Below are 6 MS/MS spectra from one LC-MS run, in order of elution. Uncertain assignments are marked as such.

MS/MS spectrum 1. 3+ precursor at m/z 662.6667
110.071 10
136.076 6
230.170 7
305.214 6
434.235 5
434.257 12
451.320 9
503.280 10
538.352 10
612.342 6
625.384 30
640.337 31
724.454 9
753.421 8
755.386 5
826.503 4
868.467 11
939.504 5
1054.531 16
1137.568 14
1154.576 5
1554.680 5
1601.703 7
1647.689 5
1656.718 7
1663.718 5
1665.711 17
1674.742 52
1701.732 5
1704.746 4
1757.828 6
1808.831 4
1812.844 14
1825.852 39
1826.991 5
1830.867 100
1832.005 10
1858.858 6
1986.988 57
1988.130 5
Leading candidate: (tmtpro)-EASYYRDEC(cam)GK(tmtpro)
Chance of being right: 0.50
Interpreted peaks: 434.257 -> b1, 451.320 -> y1, 136.076 -> imm Y, 305.214 -> intact tag, 755.386 -> b4

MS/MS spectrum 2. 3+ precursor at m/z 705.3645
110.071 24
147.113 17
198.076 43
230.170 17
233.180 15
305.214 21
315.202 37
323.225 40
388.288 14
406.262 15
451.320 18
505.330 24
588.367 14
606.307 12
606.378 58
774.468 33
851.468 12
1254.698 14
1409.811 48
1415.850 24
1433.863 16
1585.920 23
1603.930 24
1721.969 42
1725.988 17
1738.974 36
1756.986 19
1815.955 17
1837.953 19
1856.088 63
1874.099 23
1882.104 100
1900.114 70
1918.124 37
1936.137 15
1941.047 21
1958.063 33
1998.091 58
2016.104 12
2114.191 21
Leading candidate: no confident match

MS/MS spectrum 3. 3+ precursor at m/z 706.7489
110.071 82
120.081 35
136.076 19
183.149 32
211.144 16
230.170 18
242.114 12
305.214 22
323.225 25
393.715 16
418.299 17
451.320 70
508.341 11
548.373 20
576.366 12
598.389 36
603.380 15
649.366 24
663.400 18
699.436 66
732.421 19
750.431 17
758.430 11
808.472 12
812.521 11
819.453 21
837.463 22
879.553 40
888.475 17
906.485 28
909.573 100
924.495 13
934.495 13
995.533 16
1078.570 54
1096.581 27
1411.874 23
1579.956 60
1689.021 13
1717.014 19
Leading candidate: none found

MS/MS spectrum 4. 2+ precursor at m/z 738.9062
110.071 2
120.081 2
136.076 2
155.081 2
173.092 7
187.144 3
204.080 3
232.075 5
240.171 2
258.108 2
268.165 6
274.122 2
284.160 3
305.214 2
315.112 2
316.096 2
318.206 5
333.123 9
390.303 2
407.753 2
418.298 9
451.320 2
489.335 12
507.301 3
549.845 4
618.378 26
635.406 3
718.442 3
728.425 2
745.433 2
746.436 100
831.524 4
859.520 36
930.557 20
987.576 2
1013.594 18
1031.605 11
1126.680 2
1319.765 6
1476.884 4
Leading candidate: no confident match

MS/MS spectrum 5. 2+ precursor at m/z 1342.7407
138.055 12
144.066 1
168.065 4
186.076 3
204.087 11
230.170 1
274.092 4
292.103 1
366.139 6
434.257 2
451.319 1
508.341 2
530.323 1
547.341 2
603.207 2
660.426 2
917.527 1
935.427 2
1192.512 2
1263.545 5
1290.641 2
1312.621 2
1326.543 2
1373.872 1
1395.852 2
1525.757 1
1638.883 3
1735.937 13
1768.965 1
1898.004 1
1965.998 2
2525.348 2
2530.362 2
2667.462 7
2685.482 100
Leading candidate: unidentified

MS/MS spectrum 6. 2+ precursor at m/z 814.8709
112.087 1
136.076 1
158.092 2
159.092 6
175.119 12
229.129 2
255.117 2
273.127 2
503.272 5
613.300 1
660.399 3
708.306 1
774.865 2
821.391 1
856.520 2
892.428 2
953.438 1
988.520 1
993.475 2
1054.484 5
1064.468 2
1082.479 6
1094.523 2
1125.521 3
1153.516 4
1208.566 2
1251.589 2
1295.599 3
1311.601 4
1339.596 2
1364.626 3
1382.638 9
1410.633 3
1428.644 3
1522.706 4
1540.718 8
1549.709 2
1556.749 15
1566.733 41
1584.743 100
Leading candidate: unassigned

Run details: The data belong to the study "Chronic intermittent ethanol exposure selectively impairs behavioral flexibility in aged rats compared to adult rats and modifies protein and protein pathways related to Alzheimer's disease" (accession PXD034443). Sample origin: Rattus norvegicus. Sample conditions: material: hippocampus; time: young adult (8 weeks old at start); tmt mix: ethanol gavage and water gavage rats; fraction: 18. Peptides were produced with trypsin as the protease. Instrument | Q Exactive HF.